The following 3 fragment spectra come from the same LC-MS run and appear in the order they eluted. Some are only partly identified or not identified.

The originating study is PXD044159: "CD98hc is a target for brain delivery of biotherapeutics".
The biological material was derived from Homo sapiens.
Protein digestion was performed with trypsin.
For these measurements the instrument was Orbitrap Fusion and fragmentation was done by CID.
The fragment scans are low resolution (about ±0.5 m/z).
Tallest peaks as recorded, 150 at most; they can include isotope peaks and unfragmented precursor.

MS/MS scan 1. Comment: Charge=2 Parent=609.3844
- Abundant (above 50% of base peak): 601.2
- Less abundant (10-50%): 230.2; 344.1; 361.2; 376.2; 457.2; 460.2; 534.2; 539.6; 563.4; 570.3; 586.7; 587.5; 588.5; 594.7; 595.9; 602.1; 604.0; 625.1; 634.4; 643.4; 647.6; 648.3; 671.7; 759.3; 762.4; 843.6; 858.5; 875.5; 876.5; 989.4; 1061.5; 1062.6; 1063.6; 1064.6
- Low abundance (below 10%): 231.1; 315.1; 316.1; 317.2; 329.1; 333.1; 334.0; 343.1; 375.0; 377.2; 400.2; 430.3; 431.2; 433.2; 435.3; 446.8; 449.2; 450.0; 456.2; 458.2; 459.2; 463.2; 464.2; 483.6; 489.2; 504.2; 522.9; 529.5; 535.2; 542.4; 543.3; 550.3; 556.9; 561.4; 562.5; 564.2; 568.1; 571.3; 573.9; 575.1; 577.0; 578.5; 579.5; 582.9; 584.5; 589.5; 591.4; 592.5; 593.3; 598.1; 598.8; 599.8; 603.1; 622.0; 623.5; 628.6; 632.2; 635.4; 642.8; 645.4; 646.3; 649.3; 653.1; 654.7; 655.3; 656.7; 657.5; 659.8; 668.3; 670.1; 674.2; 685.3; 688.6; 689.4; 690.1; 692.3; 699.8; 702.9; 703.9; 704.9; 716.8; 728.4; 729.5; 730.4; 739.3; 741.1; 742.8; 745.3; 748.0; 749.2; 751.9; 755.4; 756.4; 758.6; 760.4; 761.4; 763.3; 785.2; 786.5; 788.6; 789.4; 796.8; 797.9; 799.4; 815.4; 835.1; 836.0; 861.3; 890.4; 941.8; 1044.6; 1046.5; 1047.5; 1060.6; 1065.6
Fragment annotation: b(1) at 343.1; y(1) at 376.2; y(1) iso1 at 377.2; b(2) at 457.2; b(2) iso1 at 458.2; y(2) at 463.2; y(3) at 534.2; a(3) at 542.4; b(3) at 570.3; b(3) iso1 at 571.3; parent-NH3(2+) at 601.2; y(4) at 648.3; b(5) at 755.4; y(6)-NH3 at 858.5; y(6) at 875.5
Possible identities:
#1 [TMT6plex]-LNLNASK[TMT6plex], 70%

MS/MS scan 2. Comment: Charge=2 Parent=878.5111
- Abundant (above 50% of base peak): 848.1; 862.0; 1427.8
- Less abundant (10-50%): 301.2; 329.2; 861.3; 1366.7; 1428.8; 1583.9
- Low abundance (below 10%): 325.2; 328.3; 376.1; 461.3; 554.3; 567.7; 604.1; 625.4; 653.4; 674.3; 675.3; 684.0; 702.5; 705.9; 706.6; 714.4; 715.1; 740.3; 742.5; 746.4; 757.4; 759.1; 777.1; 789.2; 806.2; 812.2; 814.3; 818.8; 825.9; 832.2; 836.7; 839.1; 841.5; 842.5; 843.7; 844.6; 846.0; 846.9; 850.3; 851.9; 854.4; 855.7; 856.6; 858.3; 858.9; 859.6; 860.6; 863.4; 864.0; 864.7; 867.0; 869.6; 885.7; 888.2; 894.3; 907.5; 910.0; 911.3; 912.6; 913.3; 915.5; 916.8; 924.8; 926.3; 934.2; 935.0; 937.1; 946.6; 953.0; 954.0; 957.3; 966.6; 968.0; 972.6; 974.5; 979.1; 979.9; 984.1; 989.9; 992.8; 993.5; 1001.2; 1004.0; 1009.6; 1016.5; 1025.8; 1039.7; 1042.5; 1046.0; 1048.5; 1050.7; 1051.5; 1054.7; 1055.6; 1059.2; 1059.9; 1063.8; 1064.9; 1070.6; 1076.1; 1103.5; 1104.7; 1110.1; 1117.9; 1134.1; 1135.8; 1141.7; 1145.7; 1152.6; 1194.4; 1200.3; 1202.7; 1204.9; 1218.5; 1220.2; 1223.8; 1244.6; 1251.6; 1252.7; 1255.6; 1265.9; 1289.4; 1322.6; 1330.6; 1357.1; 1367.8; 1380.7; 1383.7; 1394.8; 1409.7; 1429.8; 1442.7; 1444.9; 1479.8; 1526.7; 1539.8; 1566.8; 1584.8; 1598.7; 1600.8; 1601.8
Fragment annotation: no ion series assigned
Possible identities: no peptide assigned

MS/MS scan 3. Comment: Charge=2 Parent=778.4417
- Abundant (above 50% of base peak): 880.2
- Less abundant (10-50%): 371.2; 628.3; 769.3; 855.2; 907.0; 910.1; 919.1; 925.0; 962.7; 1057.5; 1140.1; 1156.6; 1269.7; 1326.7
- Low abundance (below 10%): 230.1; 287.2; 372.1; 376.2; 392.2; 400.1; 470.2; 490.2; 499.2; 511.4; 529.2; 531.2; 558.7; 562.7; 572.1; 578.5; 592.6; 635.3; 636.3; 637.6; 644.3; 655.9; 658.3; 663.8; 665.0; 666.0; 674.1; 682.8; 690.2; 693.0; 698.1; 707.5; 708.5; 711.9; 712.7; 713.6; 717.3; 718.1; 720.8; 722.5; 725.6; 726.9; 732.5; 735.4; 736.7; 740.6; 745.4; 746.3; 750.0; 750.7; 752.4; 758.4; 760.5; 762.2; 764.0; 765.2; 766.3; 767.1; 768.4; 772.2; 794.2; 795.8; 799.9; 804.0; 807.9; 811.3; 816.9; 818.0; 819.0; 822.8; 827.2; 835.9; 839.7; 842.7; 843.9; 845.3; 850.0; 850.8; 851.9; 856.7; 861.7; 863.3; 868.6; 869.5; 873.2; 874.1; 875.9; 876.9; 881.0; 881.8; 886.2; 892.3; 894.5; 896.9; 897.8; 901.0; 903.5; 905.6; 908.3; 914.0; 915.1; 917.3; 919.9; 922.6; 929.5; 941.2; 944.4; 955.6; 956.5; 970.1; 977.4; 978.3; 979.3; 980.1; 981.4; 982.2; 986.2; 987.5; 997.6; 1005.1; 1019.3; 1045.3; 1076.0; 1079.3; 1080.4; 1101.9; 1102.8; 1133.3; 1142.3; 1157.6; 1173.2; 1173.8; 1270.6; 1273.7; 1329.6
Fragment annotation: no ion series assigned
Possible identities: no peptide assigned